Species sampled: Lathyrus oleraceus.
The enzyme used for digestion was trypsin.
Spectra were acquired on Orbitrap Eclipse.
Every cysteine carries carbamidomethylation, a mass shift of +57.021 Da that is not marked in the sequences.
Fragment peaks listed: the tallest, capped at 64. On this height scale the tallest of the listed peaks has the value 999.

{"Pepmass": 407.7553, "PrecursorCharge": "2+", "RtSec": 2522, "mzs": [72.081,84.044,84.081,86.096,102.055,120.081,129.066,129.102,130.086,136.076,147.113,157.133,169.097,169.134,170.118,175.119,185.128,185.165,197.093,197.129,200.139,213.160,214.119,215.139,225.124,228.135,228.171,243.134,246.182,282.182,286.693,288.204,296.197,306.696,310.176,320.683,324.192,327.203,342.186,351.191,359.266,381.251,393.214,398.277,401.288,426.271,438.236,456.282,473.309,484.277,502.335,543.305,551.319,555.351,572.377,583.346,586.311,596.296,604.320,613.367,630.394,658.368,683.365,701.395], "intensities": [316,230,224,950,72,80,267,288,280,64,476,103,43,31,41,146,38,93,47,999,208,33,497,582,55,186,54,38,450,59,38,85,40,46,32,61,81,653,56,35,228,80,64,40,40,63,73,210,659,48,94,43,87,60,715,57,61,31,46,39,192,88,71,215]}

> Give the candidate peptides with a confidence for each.
* EIVNLVK 0.98

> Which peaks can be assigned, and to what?
* 72.081 = immonium V
* 84.044 = immonium E-H2O
* 84.081 = immonium K-NH3
* 86.096 = immonium L/I
* 102.055 = a1+
* 129.102 = y1-H2O+
* 130.086 = y1-NH3+
* 147.113 = y1+
* 185.165 = internal IV-CO
* 200.139 = internal NL-CO
* 213.160 = internal IV
* 214.119 = internal VN
* 215.139 = a2+
* 225.124 = b2-H2O+
* 228.135 = internal NL
* 228.171 = y2-H2O+
* 243.134 = b2+
* 246.182 = y2+
* 286.693 = y5++
* 324.192 = b3-H2O+
* 327.203 = internal IVN
* 359.266 = y3+
* 426.271 = internal VNLV
* 438.236 = b4-H2O+
* 456.282 = y4-NH3+
* 473.309 = y4+
* 551.319 = b5-H2O+
* 555.351 = y5-NH3+
* 572.377 = y5+

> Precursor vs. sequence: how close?
Theoretical m/z 407.7553; mass error +0.1 ppm.

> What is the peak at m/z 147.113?
mz=147.113; ion=y1+; description=the last residue (K), charge 1+

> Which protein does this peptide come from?
Uroporphyrinogen decarboxylase (KIW84_056662, A0A9D4X3U2, Pisum sativum), residues 276 to 282.

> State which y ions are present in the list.
y1, y2, y3, y4 and y5.